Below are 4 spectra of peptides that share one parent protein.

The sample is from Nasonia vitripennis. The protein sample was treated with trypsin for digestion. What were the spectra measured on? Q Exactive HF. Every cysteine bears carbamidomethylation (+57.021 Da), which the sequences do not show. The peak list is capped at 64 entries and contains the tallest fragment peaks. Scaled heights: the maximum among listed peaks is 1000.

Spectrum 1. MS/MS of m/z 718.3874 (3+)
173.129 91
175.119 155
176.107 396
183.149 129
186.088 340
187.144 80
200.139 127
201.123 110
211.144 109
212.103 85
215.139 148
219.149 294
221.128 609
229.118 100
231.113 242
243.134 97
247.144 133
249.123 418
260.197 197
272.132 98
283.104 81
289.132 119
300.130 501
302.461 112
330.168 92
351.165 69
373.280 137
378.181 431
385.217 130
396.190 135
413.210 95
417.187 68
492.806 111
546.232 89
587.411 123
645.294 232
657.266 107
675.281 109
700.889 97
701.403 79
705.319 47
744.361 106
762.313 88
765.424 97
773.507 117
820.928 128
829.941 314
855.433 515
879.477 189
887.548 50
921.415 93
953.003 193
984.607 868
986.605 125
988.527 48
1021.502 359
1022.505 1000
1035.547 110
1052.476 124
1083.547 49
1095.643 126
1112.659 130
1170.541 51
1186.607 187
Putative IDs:
1) FTFVEECKQPNSVTILLK (confidence 90%)
Ion assignments:
- 260.197: y2+
- 373.280: y3+
- 187.144: y3++
- 587.411: y5+
- 773.507: y7+
- 887.548: y8+
- 984.607: y9+
- 492.806: y9++
- 1112.659: y10+
- 700.889: y12++
- 765.424: y13++
- 829.941: y14++
- 879.477: y15++
- 953.003: y16++
- 249.123: b2+
- 396.190: b3+
- 1095.643: y10-NH3+
- 820.928: y14-H2O++
- 231.113: b2-H2O+
- 378.181: b3-H2O+
- 221.128: a2+
- 417.187: int CKQ
- 546.232: int ECKQ

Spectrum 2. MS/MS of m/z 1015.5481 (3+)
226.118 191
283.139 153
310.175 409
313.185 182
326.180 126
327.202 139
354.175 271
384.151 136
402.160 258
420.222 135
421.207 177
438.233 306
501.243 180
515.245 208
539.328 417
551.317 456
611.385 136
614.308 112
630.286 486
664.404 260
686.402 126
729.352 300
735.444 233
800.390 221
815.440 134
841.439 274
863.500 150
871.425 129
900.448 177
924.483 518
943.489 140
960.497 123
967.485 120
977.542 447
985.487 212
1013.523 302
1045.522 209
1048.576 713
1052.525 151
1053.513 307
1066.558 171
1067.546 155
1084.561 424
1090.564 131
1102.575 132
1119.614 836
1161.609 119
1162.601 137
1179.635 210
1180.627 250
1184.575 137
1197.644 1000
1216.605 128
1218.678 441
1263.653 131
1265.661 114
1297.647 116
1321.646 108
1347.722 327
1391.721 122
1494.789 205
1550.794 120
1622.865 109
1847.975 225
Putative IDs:
1) AIKNAIDDGSVIPGAGAFEVAANQALLQYK (confidence 90%)
Ion assignments:
- 310.175: y2+
- 438.233: y3+
- 551.317: y4+
- 664.404: y5+
- 735.444: y6+
- 863.500: y7+
- 977.542: y8+
- 1048.576: y9+
- 1119.614: y10+
- 1218.678: y11+
- 1347.722: y12+
- 1494.789: y13+
- 1847.975: y18+
- 924.483: y18++
- 611.385: b6+
- 841.439: b8+
- 985.487: b10+
- 1084.561: b11+
- 1197.644: b12+
- 420.222: y3-H2O+
- 421.207: y3-NH3+
- 967.485: b10-H2O+
- 1066.558: b11-H2O+
- 1179.635: b12-H2O+
- 1180.627: b12-NH3+
- 226.118: int PGA
- 283.139: int PGAG
- 313.185: int QAL
- 354.175: int PGAGA
- 501.243: int PGAGAF

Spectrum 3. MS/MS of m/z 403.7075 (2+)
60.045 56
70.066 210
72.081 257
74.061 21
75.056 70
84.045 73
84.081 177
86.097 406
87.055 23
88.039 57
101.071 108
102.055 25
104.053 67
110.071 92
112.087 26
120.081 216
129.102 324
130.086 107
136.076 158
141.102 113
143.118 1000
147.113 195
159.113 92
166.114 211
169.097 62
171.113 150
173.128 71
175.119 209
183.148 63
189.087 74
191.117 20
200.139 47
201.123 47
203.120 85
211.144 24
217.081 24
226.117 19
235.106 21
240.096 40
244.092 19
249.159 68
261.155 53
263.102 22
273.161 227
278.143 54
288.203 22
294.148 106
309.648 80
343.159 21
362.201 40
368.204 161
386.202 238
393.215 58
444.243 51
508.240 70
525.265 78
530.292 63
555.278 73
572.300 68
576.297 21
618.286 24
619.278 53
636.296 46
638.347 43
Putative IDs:
1) GIQDVM(+15.99)K (confidence 99%)
Ion assignments:
- 147.113: y1+
- 294.148: y2+
- 393.215: y3+
- 508.240: y4+
- 636.296: y5+
- 171.113: b2+
- 129.102: y1-H2O+
- 130.086: y1-NH3+
- 444.243: y4-CH4SO+
- 572.300: y5-CH4SO+
- 618.286: y5-H2O+
- 619.278: y5-NH3+
- 309.648: y5-H2O++
- 143.118: a2+
- 343.159: int QDV
- 72.081: V immonium
- 84.045: Q-NH3 immonium
- 84.081: K-NH3 immonium
- 86.097: L/I immonium
- 88.039: D immonium
- 101.071: Q immonium
- 104.053: M immonium

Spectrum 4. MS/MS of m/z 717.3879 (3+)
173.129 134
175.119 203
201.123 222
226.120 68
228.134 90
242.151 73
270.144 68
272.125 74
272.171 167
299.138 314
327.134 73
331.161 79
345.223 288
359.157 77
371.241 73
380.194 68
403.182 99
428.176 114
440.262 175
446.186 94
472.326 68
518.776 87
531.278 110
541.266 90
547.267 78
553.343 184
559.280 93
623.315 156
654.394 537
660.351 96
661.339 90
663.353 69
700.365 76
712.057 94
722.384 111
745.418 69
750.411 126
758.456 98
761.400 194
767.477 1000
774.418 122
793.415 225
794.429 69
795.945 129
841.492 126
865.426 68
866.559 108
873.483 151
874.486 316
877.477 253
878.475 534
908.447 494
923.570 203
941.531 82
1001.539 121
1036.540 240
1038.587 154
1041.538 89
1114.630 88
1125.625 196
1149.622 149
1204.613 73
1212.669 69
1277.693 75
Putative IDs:
1) GPNKYTLVQLKDAVYDGLR (confidence 90%)
Ion assignments:
- 175.119: y1+
- 345.223: y3+
- 623.315: y5+
- 722.384: y6+
- 793.415: y7+
- 908.447: y8+
- 1036.540: y9+
- 518.776: y9++
- 1149.622: y10+
- 1277.693: y11+
- 745.418: y13++
- 795.945: y14++
- 877.477: y15++
- 941.531: y16++
- 661.339: b6+
- 774.418: b7+
- 873.483: b8+
- 1001.539: b9+
- 1114.630: b10+
- 380.194: b4-NH3+

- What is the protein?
  T-complex protein 1 subunit zeta (100116924, A0A7M7G7V0).

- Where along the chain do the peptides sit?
  GIQDVMK (29-35), FTFVEECKQPNSVTILLK (360-377), GPNKYTLVQLKDAVYDGLR (378-396), AIKNAIDDGSVIPGAGAFEVAANQALLQYK (397-426).

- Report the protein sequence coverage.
  74 of its 531 residues (14%).